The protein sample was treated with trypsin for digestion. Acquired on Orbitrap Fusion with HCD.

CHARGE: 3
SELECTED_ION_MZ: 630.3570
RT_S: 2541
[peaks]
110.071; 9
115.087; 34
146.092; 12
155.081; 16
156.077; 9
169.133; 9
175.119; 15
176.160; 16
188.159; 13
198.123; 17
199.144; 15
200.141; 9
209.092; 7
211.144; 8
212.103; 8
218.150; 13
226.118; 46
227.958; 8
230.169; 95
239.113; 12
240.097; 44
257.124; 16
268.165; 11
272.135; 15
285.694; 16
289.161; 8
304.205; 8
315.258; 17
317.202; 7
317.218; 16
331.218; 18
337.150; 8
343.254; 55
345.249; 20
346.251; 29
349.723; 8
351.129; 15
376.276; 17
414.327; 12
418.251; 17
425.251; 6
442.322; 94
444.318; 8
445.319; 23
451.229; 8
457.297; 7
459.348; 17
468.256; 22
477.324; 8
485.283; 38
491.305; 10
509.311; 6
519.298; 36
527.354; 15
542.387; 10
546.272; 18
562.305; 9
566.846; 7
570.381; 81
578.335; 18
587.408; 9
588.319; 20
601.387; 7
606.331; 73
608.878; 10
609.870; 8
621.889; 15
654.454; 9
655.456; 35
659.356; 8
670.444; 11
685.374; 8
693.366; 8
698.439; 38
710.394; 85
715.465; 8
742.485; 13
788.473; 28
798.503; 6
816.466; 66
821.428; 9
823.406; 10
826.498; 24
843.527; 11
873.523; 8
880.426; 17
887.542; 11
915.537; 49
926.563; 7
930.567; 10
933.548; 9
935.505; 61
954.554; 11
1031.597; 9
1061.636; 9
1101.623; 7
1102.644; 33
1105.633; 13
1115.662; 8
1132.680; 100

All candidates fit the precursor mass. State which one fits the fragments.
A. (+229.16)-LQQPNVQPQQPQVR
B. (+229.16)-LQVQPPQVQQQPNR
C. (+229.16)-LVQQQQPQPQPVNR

(+229.16)-LVQQQQPQPQPVNR, option C.

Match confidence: near certain
Labelled peaks: 230.169 is tag ion; 442.322 is b2; 710.394 is y6; 570.381 is b3; 935.505 is y8; 343.254 is b1; 485.283 is y4; 698.439 is b4; 826.498 is b5; 468.256 is y8++; 315.258 is a1; 175.119 is y1; 272.135 is y2-NH3; 414.327 is a2; 670.444 is a4; 954.554 is b6; 542.387 is a3; 821.428 is y7-NH3; 693.366 is y6-NH3; 289.161 is y2; 451.229 is QPQP internal; 926.563 is a6; 798.503 is a5